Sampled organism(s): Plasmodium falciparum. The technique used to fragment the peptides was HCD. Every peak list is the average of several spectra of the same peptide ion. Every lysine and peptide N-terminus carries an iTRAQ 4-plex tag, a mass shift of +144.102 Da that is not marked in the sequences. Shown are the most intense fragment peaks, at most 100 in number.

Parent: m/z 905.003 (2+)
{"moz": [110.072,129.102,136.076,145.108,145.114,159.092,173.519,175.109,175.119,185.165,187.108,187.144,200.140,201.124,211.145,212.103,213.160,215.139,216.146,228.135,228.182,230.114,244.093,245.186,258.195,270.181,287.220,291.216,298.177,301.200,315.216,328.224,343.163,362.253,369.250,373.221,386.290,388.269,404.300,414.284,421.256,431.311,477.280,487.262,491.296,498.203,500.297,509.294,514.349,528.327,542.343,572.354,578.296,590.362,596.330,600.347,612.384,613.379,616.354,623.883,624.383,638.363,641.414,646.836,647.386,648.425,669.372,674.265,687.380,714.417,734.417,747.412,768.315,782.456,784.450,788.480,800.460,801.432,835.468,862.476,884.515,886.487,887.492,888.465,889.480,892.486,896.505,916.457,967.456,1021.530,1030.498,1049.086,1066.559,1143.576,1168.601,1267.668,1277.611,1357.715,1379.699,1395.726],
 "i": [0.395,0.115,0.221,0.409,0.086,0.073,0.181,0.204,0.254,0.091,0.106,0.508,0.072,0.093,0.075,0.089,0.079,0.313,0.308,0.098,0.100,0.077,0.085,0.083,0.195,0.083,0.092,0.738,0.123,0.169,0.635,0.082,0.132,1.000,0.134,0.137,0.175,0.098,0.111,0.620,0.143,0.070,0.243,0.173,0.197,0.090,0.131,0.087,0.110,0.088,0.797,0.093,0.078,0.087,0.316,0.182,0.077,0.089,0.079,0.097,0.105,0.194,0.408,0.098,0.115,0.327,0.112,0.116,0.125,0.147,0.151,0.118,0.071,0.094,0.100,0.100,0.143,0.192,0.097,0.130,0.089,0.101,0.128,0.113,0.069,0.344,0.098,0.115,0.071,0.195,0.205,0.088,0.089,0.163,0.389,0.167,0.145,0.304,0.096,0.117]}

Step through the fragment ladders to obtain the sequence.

For the precursor at m/z 905.003 in charge state 2+, the neutral mass is 1807.991 Da.

y ladder, read from the C-terminal end, beginning with water plus a proton (19.018):
y1 291.216: +272.198 = K(+144.10)
y2 362.253: +71.037 = A
y3 477.280: +115.027 = D
y4 590.362: +113.082 = L/I
y5 647.386: +57.024 = G
y6 734.417: +87.031 = S
y7 835.468: +101.051 = T
y8 892.486: +57.018 = G
y9 1021.530: +129.044 = E
y10 1168.601: +147.071 = F
y11 1267.668: +99.067 = V
y12 1395.726: +128.058 = Q
How far from the last y ion to MH+? 413.27 = a mass that would fit L/I + R, after taking off the terminal +144.10

We read the b series from the N-terminus, starting from a proton (1.007):
b1 216.146: +215.139 = A with the terminal +144.10
b2 315.216: +99.070 = V
b3 414.284: +99.068 = V
b4 542.343: +128.059 = Q
b5 641.414: +99.071 = V
b6 788.480: +147.066 = F

Assigned peptide AVVQVFEGTSGIDAK, theoretical mass 1807.992 Da. The masses do not tell L from I, so that choice is not read from the ladders.

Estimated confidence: 0.99
Peak labels: 291.216 -> y1, 362.253 -> y2, 477.280 -> y3, 590.362 -> y4, 647.386 -> y5, 734.417 -> y6, 835.468 -> y7, 892.486 -> y8, 1021.530 -> y9, 1168.601 -> y10, 1267.668 -> y11, 1395.726 -> y12, 216.146 -> b1, 315.216 -> b2, 414.284 -> b3, 542.343 -> b4, 641.414 -> b5, 788.480 -> b6, 572.354 -> y4-H2O, 624.383 -> b5-NH3, 287.220 -> a2, 386.290 -> a3, 514.349 -> a4, 145.108 -> intact tag